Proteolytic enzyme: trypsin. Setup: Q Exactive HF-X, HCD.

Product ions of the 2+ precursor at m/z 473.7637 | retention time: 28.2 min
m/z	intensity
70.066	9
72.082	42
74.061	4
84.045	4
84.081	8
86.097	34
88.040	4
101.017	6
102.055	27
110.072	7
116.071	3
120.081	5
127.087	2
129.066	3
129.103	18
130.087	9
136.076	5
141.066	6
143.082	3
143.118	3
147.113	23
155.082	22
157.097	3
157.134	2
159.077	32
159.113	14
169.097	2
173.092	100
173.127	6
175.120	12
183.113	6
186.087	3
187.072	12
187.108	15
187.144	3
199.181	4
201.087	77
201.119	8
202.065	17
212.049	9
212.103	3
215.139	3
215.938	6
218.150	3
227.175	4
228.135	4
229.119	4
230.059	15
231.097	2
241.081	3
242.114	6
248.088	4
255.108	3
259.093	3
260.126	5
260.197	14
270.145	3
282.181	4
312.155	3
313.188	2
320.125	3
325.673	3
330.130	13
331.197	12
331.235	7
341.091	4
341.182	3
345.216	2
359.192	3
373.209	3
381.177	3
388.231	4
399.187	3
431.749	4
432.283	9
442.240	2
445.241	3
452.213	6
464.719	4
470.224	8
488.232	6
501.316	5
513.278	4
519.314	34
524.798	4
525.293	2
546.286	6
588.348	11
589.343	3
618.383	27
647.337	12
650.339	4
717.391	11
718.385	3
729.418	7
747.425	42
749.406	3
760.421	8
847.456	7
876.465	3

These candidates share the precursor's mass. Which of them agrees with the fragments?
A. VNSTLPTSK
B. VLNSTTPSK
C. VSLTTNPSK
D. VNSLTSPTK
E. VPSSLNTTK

VSLTTNPSK, choice C.

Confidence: 0.99
Explained peaks: 147.113 [y1+], 331.197 [y3+], 445.241 [y4+], 546.286 [y5+], 647.337 [y6+], 760.421 [y7+], 847.456 [y8+], 187.108 [b2+], 129.103 [y1-H2O+], 130.087 [y1-NH3+], 313.188 [y3-H2O+], 169.097 [b2-H2O+], 282.181 [b3-H2O+], 159.113 [a2+], 70.066 [P immonium], 72.082 [V immonium], 74.061 [T immonium], 84.081 [K-NH3 immonium], 86.097 [L/I immonium]
Likely co-fragmented peptide: AEEVSTAIK [z=2] - 201.087 [b2+], 260.197 [y2+], 330.130 [b3+], 331.235 [y3+], 432.283 [y4+], 519.314 [y5+], 618.383 [y6+], 747.425 [y7+], 876.465 [y8+]